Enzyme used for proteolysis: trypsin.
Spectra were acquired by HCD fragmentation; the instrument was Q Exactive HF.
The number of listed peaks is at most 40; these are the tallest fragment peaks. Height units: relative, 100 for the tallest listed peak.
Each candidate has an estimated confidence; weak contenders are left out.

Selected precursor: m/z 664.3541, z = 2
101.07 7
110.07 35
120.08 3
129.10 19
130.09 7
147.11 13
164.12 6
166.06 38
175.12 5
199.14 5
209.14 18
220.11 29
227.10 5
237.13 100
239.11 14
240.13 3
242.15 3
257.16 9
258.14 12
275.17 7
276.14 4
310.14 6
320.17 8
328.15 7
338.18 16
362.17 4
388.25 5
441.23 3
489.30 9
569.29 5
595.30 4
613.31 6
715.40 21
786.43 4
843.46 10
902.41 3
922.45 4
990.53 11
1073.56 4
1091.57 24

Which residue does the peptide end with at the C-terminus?
The residue is lysine (K).

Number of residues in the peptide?
The peptide has 12 residues.

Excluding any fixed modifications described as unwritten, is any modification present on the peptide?
Modifications to report: none.

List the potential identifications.
VHTFGAPETLQK
Assignment confidence: 99%

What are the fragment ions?
imm Q	101.07
imm H	110.07
imm F	120.08
y1-18	129.10
y1-17	130.09
y1	147.11
a2	209.14
internal PE	227.10
b2	237.13
internal HT	239.11
internal LQ	242.15
y2-18	257.16
y2-17	258.14
y2	275.17
internal PET-18	310.14
b3-18	320.17
internal PET	328.15
b3	338.18
y3	388.25
internal PETL	441.23
y4	489.30
internal PETLQ	569.29
b6-18	595.30
b6	613.31
y6	715.40
y7	786.43
y8	843.46
y9	990.53
y10-18	1073.56
y10	1091.57

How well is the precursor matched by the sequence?
The mass error is +0.3 ppm, as the calculated m/z is 664.3539.

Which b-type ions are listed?
b2, b3 and b6.

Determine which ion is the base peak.
The peak at m/z 237.13 belongs to b2, i.e. the first 2 residues (VH), charge 1+.